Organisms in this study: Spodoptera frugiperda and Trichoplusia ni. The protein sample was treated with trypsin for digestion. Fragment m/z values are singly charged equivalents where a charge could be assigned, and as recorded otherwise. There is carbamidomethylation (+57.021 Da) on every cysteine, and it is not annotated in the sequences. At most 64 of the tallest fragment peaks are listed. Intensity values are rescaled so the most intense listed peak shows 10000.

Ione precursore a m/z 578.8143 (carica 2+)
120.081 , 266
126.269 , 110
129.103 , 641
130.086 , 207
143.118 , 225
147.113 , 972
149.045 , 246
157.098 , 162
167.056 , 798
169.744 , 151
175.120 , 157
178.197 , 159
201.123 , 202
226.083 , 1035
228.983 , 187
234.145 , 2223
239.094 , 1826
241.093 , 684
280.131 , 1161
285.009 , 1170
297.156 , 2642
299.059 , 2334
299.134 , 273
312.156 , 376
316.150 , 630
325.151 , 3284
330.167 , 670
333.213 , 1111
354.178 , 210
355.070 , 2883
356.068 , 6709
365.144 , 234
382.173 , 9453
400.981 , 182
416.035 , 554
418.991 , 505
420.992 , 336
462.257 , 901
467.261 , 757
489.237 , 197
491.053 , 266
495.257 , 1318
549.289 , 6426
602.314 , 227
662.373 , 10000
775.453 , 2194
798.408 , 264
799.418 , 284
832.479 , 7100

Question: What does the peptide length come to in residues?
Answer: Number of residues: 11.

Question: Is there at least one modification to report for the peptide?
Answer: Yes, list cyclisation to pyroglutamate on the N-terminus.

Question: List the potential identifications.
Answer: (pyro)-QNVGLLSEVSK 99%

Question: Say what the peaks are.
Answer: 129.103 = y1-H2O; 130.086 = y1-NH3; 147.113 = y1; 157.098 = internal-VG; 201.123 = internal-LS; 226.083 = b2; 234.145 = y2; 297.156 = a3; 312.156 = internal-LSE-H2O; 316.150 = internal-SEV; 325.151 = b3; 330.167 = internal-LSE; 333.213 = y3; 354.178 = a4; 365.144 = b4-NH3; 382.173 = b4; 462.257 = y4; 467.261 = a5; 495.257 = b5; 549.289 = y5; 662.373 = y6; 775.453 = y7; 832.479 = y8